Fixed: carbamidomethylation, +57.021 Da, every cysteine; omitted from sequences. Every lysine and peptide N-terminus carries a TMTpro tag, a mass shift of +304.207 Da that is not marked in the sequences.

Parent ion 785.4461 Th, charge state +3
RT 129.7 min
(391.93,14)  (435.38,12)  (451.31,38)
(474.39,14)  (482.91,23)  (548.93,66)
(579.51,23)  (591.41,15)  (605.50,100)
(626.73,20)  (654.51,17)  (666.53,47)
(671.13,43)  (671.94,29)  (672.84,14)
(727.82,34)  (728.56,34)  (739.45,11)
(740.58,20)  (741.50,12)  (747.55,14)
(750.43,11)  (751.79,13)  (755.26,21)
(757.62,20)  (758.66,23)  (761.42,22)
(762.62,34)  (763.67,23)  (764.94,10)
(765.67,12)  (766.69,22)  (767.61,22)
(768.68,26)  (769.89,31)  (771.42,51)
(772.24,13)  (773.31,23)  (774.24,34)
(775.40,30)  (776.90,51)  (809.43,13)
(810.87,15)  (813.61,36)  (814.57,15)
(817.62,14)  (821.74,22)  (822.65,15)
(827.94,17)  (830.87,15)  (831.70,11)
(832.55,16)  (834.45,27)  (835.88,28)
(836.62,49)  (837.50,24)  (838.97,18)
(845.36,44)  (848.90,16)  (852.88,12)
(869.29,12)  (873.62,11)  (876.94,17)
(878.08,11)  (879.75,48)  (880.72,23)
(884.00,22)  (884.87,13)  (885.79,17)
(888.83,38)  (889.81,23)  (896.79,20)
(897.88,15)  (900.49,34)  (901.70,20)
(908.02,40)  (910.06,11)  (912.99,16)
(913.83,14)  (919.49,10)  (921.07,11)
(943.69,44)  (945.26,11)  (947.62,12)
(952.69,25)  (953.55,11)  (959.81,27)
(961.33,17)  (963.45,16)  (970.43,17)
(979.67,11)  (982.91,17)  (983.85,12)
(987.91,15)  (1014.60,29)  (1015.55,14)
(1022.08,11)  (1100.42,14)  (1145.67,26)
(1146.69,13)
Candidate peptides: {"IVHQSLNIMNSFSQK": "99%"}
Modified residues: only the fixed ones; Theoretical neutral mass: 2353.3073 Da; Share of listed intensity explained: 31%; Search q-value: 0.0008; Source protein: Transmembrane protein 131 (TMEM131, Q92545); Position in protein: 688-702; Order not fixed by the main ion series: I1-V2, Q4-N7
Peaks accounted for:
- y1+, 451.31
- b7++, 548.93
- y2+, 579.51
- b8++, 605.50
- b3+, 654.51
- y3+, 666.53
- b9++, 671.13
- b10++, 727.82
- b11++, 771.42
- y4+, 813.61
- y4+ M+1, 814.57
- b12++, 845.36
- b13++, 888.83
- y5+, 900.49
- y13++, 919.49
- b14++, 952.69
- y6+, 1014.60
- y6+ M+1, 1015.55
- y7+, 1145.67
- y7+ M+1, 1146.69

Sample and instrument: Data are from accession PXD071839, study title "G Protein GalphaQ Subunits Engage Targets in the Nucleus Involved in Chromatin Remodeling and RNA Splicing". The biological source of the sample is Homo sapiens. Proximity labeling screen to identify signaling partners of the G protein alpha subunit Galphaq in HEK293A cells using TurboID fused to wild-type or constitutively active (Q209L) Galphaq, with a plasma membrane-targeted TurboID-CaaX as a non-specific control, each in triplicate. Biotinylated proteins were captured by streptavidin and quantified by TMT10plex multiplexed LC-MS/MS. Conditions of this sample: strain: HEK293A; material: cells; extract: streptavidin pulldown of biotinylated proteins; multiplexed conditions: Galphaq(Q209L)-TurboID, Galphaq(wild type)-TurboID, TurboID-CaaX control. enzyme=trypsin. Fragmentation was carried out by CID, with Orbitrap Fusion as the instrument. The fragment scans are low resolution (about ±0.5 m/z).